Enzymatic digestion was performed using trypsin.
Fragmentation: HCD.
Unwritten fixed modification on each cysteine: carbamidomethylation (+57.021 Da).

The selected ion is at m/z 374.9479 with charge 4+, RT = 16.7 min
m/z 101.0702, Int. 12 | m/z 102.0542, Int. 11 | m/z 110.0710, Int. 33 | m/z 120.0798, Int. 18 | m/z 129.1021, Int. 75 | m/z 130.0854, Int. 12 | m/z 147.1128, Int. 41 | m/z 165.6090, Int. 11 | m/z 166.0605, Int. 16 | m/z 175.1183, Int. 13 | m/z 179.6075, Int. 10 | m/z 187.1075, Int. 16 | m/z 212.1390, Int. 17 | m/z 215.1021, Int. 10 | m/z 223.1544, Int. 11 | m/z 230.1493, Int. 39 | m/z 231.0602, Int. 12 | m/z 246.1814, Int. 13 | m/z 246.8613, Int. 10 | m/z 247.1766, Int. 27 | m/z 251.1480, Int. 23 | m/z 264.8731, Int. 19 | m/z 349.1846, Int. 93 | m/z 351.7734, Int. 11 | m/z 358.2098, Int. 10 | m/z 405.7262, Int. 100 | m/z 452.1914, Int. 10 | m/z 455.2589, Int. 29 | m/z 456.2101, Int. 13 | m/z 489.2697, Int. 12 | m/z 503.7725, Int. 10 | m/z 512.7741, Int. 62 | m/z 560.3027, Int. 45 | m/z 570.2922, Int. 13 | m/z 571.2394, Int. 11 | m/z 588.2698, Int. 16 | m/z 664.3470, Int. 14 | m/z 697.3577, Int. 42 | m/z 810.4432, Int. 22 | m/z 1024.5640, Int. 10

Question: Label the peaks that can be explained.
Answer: y1 +K = 147.1128, y2 +V = 246.1814, y4 +EN = 489.2697, y5 +A = 560.3027, y6 +H = 697.3577, y6 2+ = 349.1846, y7 +L = 810.4432, y7 2+ = 405.7262, y8 2+ +V = 455.2589, y9 2+ +D = 512.7741, y10 2+ +N(deam) = 570.2922, b2 +KT = 230.1493, b3 +Q = 358.2098, b3 2+ = 179.6075, b5 +N(deam)D = 588.2698, y1-H2O = 129.1021, y1-NH3 = 130.0854, y9-H2O 2+ = 503.7725, b2-H2O = 212.1390, b4-NH3 = 456.2101, b5-NH3 = 571.2394, internal DV-CO = 187.1075, internal DV = 215.1021, internal LH-CO = 223.1544, internal N(deam)D = 231.0602, internal LH = 251.1480, internal HAEN = 452.1914, Q immonium = 101.0702, E immonium = 102.0542, H immonium = 110.0710

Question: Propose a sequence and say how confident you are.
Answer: {"KTQN(deam)DVLHAENVK": "probable, 95%"}